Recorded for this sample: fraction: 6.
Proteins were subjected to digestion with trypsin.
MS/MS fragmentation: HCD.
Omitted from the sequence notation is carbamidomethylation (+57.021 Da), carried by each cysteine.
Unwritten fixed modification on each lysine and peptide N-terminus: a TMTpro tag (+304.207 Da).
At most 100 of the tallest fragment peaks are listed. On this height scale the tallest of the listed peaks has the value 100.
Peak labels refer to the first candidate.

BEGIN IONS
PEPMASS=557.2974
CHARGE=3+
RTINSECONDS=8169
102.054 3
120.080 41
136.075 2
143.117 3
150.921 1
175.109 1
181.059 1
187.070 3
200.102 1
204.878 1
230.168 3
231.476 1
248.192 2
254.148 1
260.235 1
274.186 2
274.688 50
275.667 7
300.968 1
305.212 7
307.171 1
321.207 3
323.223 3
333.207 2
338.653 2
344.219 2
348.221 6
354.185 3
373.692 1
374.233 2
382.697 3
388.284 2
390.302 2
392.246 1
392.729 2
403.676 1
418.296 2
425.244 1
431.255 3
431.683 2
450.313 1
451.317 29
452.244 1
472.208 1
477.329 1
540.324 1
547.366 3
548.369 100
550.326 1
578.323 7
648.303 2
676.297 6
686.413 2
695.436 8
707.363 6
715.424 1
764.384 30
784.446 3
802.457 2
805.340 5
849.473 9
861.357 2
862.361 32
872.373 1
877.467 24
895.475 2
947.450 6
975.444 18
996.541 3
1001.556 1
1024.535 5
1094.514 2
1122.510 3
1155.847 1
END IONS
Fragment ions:
102.054,imm(E)
120.080,imm(F)
187.070,internal EG
274.688,y2(2+)
305.212,intact tag
348.221,y3(2+)
431.255,b2-H3PO4
451.317,y1
472.208,b1
548.369,y2
578.323,b3-H3PO4
648.303,a3
676.297,b3
695.436,y3
707.363,b4-H3PO4
764.384,b5-H3PO4
805.340,b4
862.361,b5
877.467,b6-H3PO4
947.450,a6
975.444,b6
1024.535,b7-H3PO4
1094.514,a7
1122.510,b7
Candidate peptides:
- S(ph)GFEGLFPK (prob. 95%)
Matched intensity: 80%; Bonds covered: 7 of 8; Neutral mass: 1668.870 Da; Residues whose order the peaks leave open: G2-F3